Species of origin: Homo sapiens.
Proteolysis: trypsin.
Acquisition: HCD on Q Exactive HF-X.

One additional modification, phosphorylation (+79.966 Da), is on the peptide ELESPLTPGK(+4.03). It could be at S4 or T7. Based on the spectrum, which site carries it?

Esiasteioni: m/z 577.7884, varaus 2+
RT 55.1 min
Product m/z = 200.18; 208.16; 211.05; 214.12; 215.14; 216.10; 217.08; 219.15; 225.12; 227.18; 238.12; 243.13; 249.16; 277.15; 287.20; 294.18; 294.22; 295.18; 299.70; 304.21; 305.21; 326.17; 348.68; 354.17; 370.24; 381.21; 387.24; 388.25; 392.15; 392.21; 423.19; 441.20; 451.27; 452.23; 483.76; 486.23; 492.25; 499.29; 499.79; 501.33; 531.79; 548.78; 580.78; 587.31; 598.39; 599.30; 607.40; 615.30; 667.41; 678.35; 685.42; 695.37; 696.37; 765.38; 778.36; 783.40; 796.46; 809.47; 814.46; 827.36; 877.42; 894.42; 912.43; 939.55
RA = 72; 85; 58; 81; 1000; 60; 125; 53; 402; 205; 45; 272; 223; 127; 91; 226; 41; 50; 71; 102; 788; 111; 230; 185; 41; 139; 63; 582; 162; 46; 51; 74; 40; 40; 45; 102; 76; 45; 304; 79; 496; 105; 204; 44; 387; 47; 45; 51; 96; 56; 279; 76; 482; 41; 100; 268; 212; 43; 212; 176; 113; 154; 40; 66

T7 is the site: ELESPLT(+79.97)PGK(+4.03). T7, not S4, is consistent with y6++ at 348.68, y4 at 486.23 and y6 at 696.37.

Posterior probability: 0.99
Ion assignments: y2 208.16, y3 305.21, y4 486.23, y5 599.30, y6 696.37, y6++ 348.68, y7 783.40, y7++ 392.21, y8 912.43, b2 243.13, y3-H2O 287.20, y4-H3PO4 388.25, y5-H3PO4 501.33, y6-H3PO4 598.39, y6-H2O 678.35, y6-H3PO4++ 299.70, y7-H3PO4 685.42, y7-H2O 765.38, y8-H3PO4 814.46, y8-H2O 894.42, b2-H2O 225.12, b3-H2O 354.17, b4-H2O 441.20, a2 215.14, ES internal 217.08